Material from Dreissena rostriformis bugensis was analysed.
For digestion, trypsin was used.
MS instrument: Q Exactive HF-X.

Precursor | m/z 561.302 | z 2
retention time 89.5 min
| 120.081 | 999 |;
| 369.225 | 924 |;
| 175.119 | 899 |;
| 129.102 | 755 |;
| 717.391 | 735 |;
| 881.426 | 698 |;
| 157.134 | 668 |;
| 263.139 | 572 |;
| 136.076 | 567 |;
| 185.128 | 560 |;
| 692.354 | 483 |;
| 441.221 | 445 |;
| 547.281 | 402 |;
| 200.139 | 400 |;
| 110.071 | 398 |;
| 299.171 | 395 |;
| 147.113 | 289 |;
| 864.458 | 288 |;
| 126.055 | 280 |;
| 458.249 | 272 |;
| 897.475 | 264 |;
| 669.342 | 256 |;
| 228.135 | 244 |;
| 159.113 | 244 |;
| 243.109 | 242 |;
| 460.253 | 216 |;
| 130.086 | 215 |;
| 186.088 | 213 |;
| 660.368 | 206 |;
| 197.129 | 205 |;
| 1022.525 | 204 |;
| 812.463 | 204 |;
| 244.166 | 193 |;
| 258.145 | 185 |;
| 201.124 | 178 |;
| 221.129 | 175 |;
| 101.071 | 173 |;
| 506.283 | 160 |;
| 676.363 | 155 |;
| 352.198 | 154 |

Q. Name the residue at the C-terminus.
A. It is arginine (R).

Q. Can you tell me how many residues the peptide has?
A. Number of residues: 11.

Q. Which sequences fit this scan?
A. VGTFGLSGLDR - near certain, 99%

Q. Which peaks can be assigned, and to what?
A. y1 = 175.119; y4 = 460.253; y5 = 547.281; y6 = 660.368; y7 = 717.391; y8 = 864.458; y10 = 1022.525; b3 = 258.145; a2 = 129.102; imm(F) = 120.081

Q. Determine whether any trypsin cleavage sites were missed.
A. There are none.

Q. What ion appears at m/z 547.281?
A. The peak at m/z 547.281 is the ion y5, which here means the last 5 residues (SGLDR), charge 1+.

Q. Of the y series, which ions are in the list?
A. y1, y4, y5, y6, y7, y8 and y10.